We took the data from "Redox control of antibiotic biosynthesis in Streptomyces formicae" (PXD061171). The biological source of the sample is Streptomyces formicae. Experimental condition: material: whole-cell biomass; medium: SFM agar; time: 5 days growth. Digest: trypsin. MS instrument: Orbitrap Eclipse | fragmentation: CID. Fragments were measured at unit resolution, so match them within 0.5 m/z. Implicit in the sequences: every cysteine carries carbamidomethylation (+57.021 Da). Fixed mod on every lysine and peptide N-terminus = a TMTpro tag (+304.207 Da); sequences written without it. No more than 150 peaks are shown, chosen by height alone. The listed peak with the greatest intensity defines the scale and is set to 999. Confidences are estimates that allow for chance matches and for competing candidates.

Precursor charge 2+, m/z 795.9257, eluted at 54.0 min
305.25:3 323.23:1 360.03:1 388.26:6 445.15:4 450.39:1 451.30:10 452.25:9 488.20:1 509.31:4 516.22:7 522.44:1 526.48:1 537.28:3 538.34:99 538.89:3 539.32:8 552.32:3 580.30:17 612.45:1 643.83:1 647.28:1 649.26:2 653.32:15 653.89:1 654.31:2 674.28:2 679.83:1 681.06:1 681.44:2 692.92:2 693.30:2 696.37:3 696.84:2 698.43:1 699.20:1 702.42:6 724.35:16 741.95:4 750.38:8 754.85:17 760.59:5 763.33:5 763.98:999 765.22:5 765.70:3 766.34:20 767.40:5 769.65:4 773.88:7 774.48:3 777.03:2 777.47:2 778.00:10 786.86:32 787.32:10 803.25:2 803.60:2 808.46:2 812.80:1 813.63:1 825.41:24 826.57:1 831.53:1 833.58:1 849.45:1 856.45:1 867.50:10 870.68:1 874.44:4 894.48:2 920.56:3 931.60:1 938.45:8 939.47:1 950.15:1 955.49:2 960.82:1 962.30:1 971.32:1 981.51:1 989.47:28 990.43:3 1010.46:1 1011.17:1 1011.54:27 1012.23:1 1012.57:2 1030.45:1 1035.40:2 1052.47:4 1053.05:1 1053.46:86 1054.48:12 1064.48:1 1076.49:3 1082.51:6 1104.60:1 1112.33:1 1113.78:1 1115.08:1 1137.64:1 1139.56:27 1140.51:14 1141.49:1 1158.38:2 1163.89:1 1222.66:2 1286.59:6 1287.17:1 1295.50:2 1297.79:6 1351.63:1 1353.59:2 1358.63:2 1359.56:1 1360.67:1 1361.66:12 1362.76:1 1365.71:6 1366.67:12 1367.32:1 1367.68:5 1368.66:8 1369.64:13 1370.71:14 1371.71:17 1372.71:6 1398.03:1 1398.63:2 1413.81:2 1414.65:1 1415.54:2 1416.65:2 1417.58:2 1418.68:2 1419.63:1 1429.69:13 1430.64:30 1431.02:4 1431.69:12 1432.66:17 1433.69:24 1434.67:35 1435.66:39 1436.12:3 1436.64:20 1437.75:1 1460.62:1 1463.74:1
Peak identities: y2 (538.34); y5 (825.41); y6 (1011.54); y8 (1139.56); b4 (766.34); b7 (1053.46); precursor-H2O 2+ (786.86); b4 M+1 (767.40); y5 M+1 (826.57); b7 M+1 (1054.48)
Best candidate: M(+15.99)GAWTADSK
Estimated confidence: secure
Competing matches: none
Precursor mass error: -0.0 ppm; Matched intensity: 17%; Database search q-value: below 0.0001; Organism: Streptomyces formicae; Neutral mass: 1589.837 Da; Order not shown by the fragments: G2-A3, T5-D7, S8-K9